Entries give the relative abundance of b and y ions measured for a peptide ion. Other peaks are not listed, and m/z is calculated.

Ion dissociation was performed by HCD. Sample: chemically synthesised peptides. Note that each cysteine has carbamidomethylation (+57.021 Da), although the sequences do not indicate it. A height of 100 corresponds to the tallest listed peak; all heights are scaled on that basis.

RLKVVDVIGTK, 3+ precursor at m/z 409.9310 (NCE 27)
147.11 84 y_1
249.18 27 b_4^2
298.72 24 b_5^2
305.18 36 y_3
356.23 33 b_6^2
398.29 49 b_3
405.76 26 b_7^2
418.27 47 y_4
497.36 39 b_4
517.33 43 y_5
632.36 100 y_6
711.45 13 b_6
731.43 47 y_7
810.52 11 b_7

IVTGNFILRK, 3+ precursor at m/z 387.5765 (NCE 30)
147.11 43 y_1
213.16 36 b_2
303.21 25 y_2
338.73 14 y_5^2
371.23 3 b_4
395.75 27 y_6^2
416.30 93 y_3
424.26 38 y_7^2
474.78 100 y_8^2
529.38 94 y_4
676.45 75 y_5
790.49 42 y_6
847.51 85 y_7
948.56 32 y_8

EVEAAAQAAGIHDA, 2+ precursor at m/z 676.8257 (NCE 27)
229.12 39 b_2
342.14 53 y_3
358.16 30 b_3
391.69 4 y_8^2
427.21 3 y_9^2
429.20 23 b_4
455.22 10 y_4
462.73 2 y_10^2
498.25 5 y_11^2
500.24 22 b_5
512.25 51 y_5
562.77 10 y_12^2
571.27 14 b_6
583.28 51 y_6
654.32 70 y_7
699.33 5 b_7
770.37 6 b_8
782.38 43 y_8
841.41 4 b_9
853.42 100 y_9
924.45 72 y_10
995.49 48 y_11
1124.53 43 y_12

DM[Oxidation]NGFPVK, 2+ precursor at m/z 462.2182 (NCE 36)
147.11 94 y_1
246.18 25 y_2
263.07 18 b_2
343.23 100 y_3
434.13 6 b_4
490.30 9 y_4
547.32 10 y_5
661.37 16 y_6

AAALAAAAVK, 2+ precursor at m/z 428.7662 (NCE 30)
143.08 66 b_2
147.11 13 y_1
214.12 57 b_3
246.18 10 y_2
317.22 9 y_3
322.21 8 y_7^2
327.20 11 b_4
357.73 1 y_8^2
388.26 11 y_4
398.24 17 b_5
459.29 29 y_5
469.28 11 b_6
530.33 100 y_6
540.31 2 b_7
643.41 45 y_7
714.45 65 y_8
785.49 8 y_9

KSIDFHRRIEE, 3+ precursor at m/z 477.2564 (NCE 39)
148.06 8 y_1
216.13 1 b_2
277.10 1 y_2
329.22 1 b_3
351.70 1 y_5^2
420.23 13 y_6^2
442.74 3 b_7^2
444.25 1 b_4
493.76 95 y_7^2
520.79 1 b_8^2
546.29 8 y_4
551.28 12 y_8^2
607.82 17 y_9^2
651.33 100 y_10^2
702.39 1 y_5
839.45 1 y_6
986.52 1 y_7

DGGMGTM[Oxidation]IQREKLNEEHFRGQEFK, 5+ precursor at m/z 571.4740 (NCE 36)
147.11 100 y_1
173.06 71 b_2
230.08 71 b_3
294.18 59 y_2
393.20 2 y_9^3
456.24 7 y_7^2
474.22 3 y_11^3
511.92 2 y_12^3
524.77 18 y_8^2
551.28 4 y_4
589.29 18 y_9^2
608.30 35 y_5
649.67 9 y_15^3
653.81 7 y_10^2
692.35 18 y_16^3
710.83 16 y_11^2
730.05 21 y_17^3
764.40 6 y_6
767.38 14 y_12^2
779.06 11 y_18^3
831.42 8 y_13^2
831.75 24 y_20^3
911.47 4 y_7

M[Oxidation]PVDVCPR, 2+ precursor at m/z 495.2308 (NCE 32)
175.12 16 y_1
245.10 13 b_2
272.17 29 y_2
344.16 13 b_3
421.71 30 y_7^2
432.20 51 y_3
459.19 3 b_4
531.27 52 y_4
646.30 100 y_5
745.37 63 y_6
842.42 50 y_7

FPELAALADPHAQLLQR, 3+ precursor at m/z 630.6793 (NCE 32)
175.12 4 y_1
245.13 9 b_2
303.18 2 y_2
374.17 10 b_3
416.26 3 y_3
433.25 36 y_7^2
481.78 100 y_8^2
487.26 4 b_4
529.35 4 y_4
539.29 3 y_9^2
558.29 4 b_5
574.81 4 y_10^2
617.32 1 b_12^2
629.33 6 b_6
631.35 8 y_11^2
657.40 13 y_5
666.87 10 y_12^2
702.39 14 y_13^2
728.44 40 y_6
742.41 3 b_7
758.93 9 y_14^2
813.45 2 b_8
823.45 5 y_15^2
865.50 6 y_7
928.48 6 b_9
962.55 27 y_8
1077.58 5 y_9
1148.62 6 y_10
1261.70 2 y_11
1332.74 1 y_12

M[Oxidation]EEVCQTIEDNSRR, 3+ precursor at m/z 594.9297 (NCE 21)
175.12 4 y_1
266.65 6 y_4^2
277.09 34 b_2
388.69 6 y_6^2
406.13 20 b_3
445.23 3 y_7^2
495.75 8 y_8^2
505.20 9 b_4
559.78 17 y_9^2
639.80 72 y_10^2
689.33 74 y_11^2
753.85 100 y_12^2
818.37 20 y_13^2

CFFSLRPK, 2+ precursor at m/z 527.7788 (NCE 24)
147.11 3 y_1
244.17 14 y_2
308.11 43 b_2
374.23 4 y_6^2
400.27 9 y_3
406.20 2 b_6^2
447.76 5 y_7^2
454.73 3 b_7^2
455.17 16 b_3
513.35 12 y_4
542.21 3 b_4
600.38 45 y_5
747.45 100 y_6
811.39 14 b_6
894.52 9 y_7